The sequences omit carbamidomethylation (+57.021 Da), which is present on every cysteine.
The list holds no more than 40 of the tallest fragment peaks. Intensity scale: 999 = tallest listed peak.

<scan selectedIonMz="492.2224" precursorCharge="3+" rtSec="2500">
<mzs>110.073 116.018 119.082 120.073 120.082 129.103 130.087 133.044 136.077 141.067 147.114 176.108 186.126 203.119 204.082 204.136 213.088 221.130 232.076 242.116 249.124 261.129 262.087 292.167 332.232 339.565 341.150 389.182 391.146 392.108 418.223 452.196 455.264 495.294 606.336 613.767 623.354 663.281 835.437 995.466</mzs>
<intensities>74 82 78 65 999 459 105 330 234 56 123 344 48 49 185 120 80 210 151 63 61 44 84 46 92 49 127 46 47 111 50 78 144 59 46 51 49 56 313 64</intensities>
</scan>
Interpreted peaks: 147.114 -> y1 | 204.136 -> y2 | 332.232 -> y3 | 495.294 -> y4 | 623.354 -> y5 | 835.437 -> y7 | 418.223 -> y7^2 | 995.466 -> y8 | 613.767 -> y10^2 | 249.124 -> b2 | 129.103 -> y1-18 | 130.087 -> y1-17 | 186.126 -> y2-18 | 606.336 -> y5-17 | 391.146 -> b3-18 | 221.130 -> a2 | 204.082 -> int. CA-28 | 213.088 -> int. PD | 232.076 -> int. CA | 262.087 -> int. TC | 292.167 -> int. YK | 341.150 -> int. PDQ | 392.108 -> int. CAC | 120.082 -> imm. F | 133.044 -> imm. C(cam) | 136.077 -> imm. Y
Likeliest peptide: FTCACPDQYKGK, 0.99
Chemical formula: C63H95N17O20S2
Calculated mass: 1473.6381 Da
Precursor error: +4.9 ppm
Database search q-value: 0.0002
Taxon: Mus musculus
Measured neutral mass: 1473.645 Da

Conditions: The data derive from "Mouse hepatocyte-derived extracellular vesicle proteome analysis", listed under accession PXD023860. Sample species: Mus musculus. The sample: strain: AML12; material: extracellular vesicles from hepatocyte conditioned medium; genotype: wild type; medium: serum-free medium; time: 48 h conditioning; extract: ultracentrifugation EV pellet. Protease used: trypsin. For these measurements the instrument was Q Exactive.